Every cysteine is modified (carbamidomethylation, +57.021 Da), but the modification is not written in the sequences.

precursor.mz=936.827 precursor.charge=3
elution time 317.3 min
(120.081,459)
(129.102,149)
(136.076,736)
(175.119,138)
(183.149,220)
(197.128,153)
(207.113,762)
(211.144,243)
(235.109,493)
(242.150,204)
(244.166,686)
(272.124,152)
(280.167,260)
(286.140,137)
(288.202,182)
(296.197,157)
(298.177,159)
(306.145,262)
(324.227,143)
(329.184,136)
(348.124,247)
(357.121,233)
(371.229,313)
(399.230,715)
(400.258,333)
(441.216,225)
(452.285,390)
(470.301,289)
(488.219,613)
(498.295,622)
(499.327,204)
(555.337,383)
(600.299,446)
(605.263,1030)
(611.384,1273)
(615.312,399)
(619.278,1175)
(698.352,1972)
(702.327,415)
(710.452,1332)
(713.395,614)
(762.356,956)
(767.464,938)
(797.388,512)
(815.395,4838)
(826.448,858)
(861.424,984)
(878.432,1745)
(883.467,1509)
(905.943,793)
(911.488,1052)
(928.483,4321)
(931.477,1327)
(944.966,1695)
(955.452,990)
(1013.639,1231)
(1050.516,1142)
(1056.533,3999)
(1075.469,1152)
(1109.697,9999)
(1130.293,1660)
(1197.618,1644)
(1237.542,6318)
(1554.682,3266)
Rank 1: LSQM[Oxidation]EPLLQMDYSFPSTIVLVGVPK
Confidence: probable
Formula: C128H206N28O38S2; Calculated mass: 2807.4489 Da; Intensity explained: 45%; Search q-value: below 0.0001; From protein: Eukaryotic translation initiation factor 3 subunit B (BN1205_053270, B9PYW7); Precursor neutral mass: 2807.459 Da; Residues whose order the peaks leave open: L1-Q3, M4-E5, M10-F14, P15-L20, G22-V23, P24-K25
Interpreted peaks: y2 (244.166), y4 (400.258), y5 (499.327), y11 (1109.697), b3 (329.184), b5 (605.263), b6 (702.327), b7 (815.395), b8 (928.483), b9 (1056.533), y1-H2O (129.102), b7-H2O (797.388), internal PST (286.140), internal PLL (324.227), internal LQMD (488.219), internal PSTIV (498.295), internal PSTIVL (611.384), internal PLLQMD (698.352), Imm-F (120.081), Imm-Y (136.076)

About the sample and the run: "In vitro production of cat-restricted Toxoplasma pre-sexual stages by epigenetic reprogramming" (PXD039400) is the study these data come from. Organisms in this study: Homo sapiens and Toxoplasma gondii RH. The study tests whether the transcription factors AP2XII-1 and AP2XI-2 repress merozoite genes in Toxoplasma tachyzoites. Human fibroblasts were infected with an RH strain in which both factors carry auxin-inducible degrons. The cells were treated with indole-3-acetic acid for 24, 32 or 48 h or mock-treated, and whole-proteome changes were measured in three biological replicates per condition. Sample details: strain: RH AP2XII-1 mAID / AP2XI-2 mAID; material: infected human foreskin fibroblast cells; genotype: AP2XII-1 and AP2XI-2 conditional double knockdown (auxin-inducible degron); treatment: indole-3-acetic acid (AP2 depletion); time: 48 h; medium: DMEM with 10% fetal bovine serum. The peptides result from digestion with trypsin. Instrument = Q Exactive HF.